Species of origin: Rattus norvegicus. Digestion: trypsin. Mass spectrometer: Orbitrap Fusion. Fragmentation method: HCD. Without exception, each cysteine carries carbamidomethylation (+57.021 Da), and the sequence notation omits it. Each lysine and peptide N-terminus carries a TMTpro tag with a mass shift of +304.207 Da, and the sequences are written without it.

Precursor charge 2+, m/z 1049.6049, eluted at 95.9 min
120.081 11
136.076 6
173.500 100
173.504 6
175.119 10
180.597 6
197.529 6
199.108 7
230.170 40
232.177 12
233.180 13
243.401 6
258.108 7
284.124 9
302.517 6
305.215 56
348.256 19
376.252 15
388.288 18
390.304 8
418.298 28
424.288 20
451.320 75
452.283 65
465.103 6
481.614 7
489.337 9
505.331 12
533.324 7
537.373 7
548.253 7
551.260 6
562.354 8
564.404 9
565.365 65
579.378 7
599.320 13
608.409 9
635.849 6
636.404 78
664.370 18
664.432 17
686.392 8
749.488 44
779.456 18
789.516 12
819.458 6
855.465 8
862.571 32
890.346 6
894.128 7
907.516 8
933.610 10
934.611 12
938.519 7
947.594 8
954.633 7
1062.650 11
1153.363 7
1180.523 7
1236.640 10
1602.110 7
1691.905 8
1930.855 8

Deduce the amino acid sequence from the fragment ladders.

At charge 2+, a precursor m/z of 1049.6049 gives a neutral mass of 2097.195 Da.

Start at 19.018 (water plus a proton) and follow the y series from the C-terminus:
y1 451.320: +432.302 = K(+304.21)
y3 664.432: +213.112 = possibly G + R, or N + V (order not shown)
y4 779.456: +115.024 = D
y5 907.516: +128.060 = Q
y? 1236.640: +329.124 = a gap that this step does not resolve
Last y ion to whole peptide (MH+): 861.56 = a gap that this step does not resolve

b ladder from the N-terminus, baseline proton = 1.007:
b1 452.283: +451.276 = F with the terminal +304.21
b2 565.365: +113.082 = L/I
b3 636.404: +71.039 = A
b4 749.488: +113.084 = L/I
b5 862.571: +113.083 = L/I
b6 933.610: +71.039 = A
b7 1062.650: +129.040 = E

Across the two ladders, b 1062.650 to the complement of y 907.516: 129.04 = E

Combined: FLALLAEEQD[gap 213.112]K. These steps give only the mass of each gap. Leu and Ile weigh the same, so both are written L.

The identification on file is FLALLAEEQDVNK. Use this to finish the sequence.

Gap 213.112 -> VN (213.111)
Whole peptide: calculated 2097.197 Da, measured 2097.195.

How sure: confident
Fragment assignments: [(451.320, "y1 +K"), (664.432, "y3 +VN"), (779.456, "y4 +D"), (907.516, "y5 +Q"), (1236.640, "y8 +AEE"), (452.283, "b1 +F"), (565.365, "b2 +L"), (636.404, "b3 +A"), (749.488, "b4 +L"), (862.571, "b5 +L"), (933.610, "b6 +A"), (1062.650, "b7 +E"), (424.288, "a1"), (537.373, "a2"), (608.409, "a3"), (258.108, "int. EQ"), (120.081, "imm. F"), (305.215, "tag ion"), (934.611, "b6 13C")]